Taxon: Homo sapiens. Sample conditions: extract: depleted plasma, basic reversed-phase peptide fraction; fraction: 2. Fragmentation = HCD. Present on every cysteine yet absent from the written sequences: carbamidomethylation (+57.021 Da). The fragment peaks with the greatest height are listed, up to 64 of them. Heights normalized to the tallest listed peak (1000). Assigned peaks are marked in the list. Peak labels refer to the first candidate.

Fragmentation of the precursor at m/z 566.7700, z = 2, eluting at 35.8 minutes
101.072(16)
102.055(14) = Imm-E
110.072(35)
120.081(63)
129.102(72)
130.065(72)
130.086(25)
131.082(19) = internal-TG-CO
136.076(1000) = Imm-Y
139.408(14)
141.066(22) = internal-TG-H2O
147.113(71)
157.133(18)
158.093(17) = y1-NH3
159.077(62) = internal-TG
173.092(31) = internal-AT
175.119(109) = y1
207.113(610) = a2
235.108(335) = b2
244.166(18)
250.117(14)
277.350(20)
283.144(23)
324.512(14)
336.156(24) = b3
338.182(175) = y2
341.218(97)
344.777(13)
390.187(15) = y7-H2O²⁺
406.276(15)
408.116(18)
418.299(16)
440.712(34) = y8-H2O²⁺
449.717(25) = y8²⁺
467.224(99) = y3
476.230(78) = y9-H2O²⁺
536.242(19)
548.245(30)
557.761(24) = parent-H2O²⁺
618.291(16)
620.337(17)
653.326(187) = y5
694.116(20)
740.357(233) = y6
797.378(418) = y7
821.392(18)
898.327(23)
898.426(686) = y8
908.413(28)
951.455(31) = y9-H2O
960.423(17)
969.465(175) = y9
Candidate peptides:
  YATGSSVEYR (fairly confident)
Mods: none; Monoisotopic mass: 1131.5197 Da; Precursor mass error: +5.1 ppm; Source protein: Coagulation factor XIII B chain (F13B, P05160); Protein positions: 415-424; Taxon: Homo sapiens; Neutral mass: 1131.525 Da; Order taken from the database: S6-V7